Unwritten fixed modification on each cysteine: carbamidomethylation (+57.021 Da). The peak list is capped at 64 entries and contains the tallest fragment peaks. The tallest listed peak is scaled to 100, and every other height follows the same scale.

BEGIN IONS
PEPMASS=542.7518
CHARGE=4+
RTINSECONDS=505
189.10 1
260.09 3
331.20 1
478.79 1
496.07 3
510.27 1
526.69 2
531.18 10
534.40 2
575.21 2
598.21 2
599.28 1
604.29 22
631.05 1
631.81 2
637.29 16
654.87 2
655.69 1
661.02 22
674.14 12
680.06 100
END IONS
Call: MGAVSCRQGQHTQQGEHTR [probable]
Calculated mass: 2166.9760 Da
Error: +1.0 ppm
Explained intensity: 85%
Stretches of unproven order: C6-R19
Ion assignments:
260.09 → b3
575.21 → y14+++
604.29 → y15+++
637.29 → y16+++
661.02 → y17+++
674.14 → y18-NH3+++ or y18-H2O+++
680.06 → y18+++

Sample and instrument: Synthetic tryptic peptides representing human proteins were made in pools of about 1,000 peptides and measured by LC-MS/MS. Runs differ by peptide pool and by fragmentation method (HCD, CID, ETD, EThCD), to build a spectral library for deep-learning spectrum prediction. The instrument was Orbitrap Fusion ETD, and the fragmentation method was CID. Fragment m/z values are accurate only to about 0.5. Source: synthetic peptides.